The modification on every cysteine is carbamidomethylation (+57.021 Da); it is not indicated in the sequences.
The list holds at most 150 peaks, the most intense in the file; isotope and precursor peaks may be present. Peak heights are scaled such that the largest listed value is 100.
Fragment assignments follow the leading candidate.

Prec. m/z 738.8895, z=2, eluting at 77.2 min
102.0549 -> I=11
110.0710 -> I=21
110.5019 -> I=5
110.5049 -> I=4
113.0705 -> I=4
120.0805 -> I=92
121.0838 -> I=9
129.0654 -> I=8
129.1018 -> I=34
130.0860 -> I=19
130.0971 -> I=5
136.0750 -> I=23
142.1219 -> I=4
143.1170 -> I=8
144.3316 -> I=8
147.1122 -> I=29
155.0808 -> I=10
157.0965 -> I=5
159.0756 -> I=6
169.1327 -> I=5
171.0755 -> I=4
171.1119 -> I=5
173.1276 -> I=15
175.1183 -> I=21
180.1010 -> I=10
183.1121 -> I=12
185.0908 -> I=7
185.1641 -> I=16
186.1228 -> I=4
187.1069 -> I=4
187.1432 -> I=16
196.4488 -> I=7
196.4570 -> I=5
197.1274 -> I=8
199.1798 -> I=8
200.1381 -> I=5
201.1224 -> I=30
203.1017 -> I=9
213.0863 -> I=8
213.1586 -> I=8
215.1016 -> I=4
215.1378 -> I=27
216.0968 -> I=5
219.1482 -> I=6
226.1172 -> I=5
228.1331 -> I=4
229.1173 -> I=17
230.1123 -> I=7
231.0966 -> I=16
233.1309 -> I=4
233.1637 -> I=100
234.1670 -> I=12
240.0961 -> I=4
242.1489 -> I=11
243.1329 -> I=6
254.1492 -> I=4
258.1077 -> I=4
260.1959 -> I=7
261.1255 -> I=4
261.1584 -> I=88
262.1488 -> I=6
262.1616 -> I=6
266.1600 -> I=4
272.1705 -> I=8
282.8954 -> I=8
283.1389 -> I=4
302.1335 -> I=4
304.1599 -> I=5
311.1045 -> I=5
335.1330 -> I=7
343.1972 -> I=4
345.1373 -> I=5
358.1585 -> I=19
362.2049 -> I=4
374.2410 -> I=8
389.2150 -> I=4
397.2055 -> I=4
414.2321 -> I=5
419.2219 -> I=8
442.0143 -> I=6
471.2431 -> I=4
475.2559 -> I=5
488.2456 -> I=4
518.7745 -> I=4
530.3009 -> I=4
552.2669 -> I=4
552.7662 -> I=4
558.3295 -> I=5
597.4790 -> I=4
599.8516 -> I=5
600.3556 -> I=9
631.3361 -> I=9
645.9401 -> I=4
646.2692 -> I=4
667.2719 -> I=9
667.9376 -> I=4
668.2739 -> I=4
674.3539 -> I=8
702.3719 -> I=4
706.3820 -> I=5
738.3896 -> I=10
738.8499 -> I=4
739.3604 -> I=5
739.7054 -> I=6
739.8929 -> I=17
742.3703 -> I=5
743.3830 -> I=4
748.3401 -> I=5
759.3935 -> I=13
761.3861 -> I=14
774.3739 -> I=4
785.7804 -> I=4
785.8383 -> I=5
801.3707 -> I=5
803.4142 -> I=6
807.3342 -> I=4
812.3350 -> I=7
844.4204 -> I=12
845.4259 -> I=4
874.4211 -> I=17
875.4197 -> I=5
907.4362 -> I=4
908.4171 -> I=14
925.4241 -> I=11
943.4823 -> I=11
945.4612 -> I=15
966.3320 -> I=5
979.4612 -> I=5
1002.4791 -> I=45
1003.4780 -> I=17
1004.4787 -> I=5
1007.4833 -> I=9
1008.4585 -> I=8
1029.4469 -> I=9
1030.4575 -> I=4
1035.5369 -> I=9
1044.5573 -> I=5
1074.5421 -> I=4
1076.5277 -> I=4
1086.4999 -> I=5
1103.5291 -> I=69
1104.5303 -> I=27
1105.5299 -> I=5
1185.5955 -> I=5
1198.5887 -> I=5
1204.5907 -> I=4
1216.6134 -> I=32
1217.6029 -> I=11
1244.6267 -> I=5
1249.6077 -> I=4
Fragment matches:
ion	m/z
a(2)+	233.16
immonium F	120.08
b(2)+	261.16
y(10)+	1103.53
y(9)+	1002.48
y(1)-H2O+	129.10
y(11)+	1216.61
y(1)+	147.11
y(10)+ isotope	1104.53
internal IT	215.14
y(1)-NH3+	130.09
y(9)+ isotope	1003.48
y(7)+	874.42
internal IT-CO	187.14
y(8)+	945.46
y(6)+	759.39
a(2)+ isotope	234.17
immonium E	102.05
immonium F isotope	121.08
y(5)+	631.34
internal GA	129.07
b(3)+	374.24
internal IT-H2O	197.13
y(2)+	260.20
internal TGA	230.11
b(2)+ isotope	262.16
internal TG	159.08
internal EL	243.13
y(6)-NH3+	742.37
internal TGAD	345.14
y(7)+ isotope	875.42
y(11)-H2O+	1198.59
y(10)-NH3+	1086.50
y(9)+ 2nd isotope	1004.48
y(10)+ 2nd isotope	1105.53
internal QE-H2O	240.10
y(10)++	552.27
internal ITGA	343.20
y(10)++ isotope	552.77
internal QE	258.11
Putative IDs:
  FLITGADQNQELK	99%
Modified residues: none
Calculated monoisotopic mass: 1475.7620 Da
Mass error: +1.7 ppm
Explained intensity: 50%
Backbone bonds with an ion: 9 of 12
Protein: Enhancer of mRNA-decapping protein 4 (EDC4, A0A671V9L7)
Species: Sparus aurata
Residues the ladder does not order: F1-L2, N9-E11

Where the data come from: Sample organism: Sparus aurata. Conditions of this sample: material: skin mucus; treatment: hypoxia. Digestion protease: trypsin. The measurements were made on Q Exactive.